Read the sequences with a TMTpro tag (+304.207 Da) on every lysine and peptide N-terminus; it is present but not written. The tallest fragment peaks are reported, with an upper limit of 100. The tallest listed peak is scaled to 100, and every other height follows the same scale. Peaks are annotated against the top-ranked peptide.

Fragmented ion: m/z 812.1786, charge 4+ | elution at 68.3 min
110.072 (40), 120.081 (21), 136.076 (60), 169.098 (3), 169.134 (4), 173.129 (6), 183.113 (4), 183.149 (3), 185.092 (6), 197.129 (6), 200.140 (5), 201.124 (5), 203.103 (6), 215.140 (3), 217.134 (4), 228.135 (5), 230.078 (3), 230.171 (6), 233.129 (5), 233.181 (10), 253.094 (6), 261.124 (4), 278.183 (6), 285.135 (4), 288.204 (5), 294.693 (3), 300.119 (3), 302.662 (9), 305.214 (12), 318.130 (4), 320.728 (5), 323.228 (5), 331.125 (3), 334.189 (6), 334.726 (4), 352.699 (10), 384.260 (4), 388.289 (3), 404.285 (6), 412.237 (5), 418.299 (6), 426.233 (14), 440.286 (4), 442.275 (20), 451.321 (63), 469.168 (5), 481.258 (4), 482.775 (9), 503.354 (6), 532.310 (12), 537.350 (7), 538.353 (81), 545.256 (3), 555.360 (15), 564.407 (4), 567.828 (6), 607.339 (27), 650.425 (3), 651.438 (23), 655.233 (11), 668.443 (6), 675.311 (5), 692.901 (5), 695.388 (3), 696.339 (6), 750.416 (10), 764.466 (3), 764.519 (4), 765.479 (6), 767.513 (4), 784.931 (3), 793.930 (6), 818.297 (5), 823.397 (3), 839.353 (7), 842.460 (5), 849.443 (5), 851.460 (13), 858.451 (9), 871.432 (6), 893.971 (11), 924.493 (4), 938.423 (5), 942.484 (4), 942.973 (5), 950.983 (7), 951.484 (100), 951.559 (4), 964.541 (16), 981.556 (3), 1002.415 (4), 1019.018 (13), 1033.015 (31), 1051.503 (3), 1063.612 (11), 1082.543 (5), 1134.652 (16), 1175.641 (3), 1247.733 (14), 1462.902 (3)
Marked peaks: y1 +K 451.321; y2 +S 538.353; y3 +L 651.438; y4 +N 765.479; y6 +TD 981.556; b3 +TSN 607.339; b5 +PF 851.460; b6 +L 964.541; b7 +V 1063.612; b8 +A 1134.652; b9 +I 1247.733; b10^2 +H 692.901; b11^2 +D 750.416; b12^2 +S 793.930; b13^2 +E 858.451; b14^2 +A 893.971; b15^2 +D 951.484; b16^2 +Y 1033.015; b17^2 +V 1082.543; b12-H2O^2 784.931; b13-H2O^2 849.443; b15-H2O^2 942.484; b15-NH3^2 942.973; int(VT-CO) 173.129; int(VT-H2O) 183.113; int(TT-H2O) 185.092; int(NL-CO) 200.140; int(VT) 201.124; int(TT) 203.103; int(NL) 228.135; int(DN) 230.078; int(HD) 253.094; int(TTD-H2O) 300.119; int(TTD) 318.130; int(TDN) 331.125; int(HDSE) 469.168; imm H 110.072; imm F 120.081; imm Y 136.076; intact tag 305.214
Rank 1: TSNPFLVAIHDSEADYVTTDNLSK (confidence 99%)
Modified residues: only the fixed ones
Formula: C131[13C]14H227N31[15N]4O48
Monoisotopic mass: 3244.6749 Da
Bonds covered: 19 of 23
Species: Mus musculus
Observed mass: 3244.685 Da
Residues whose order the peaks leave open: T1-N3, P4-F5, T19-D20

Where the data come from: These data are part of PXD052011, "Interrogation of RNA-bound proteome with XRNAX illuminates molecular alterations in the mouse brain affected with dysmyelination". Source organism: Mus musculus. Sample conditions: material: whole brain. Protease used: trypsin. Spectra from Q Exactive HF-X, fragmentation method HCD.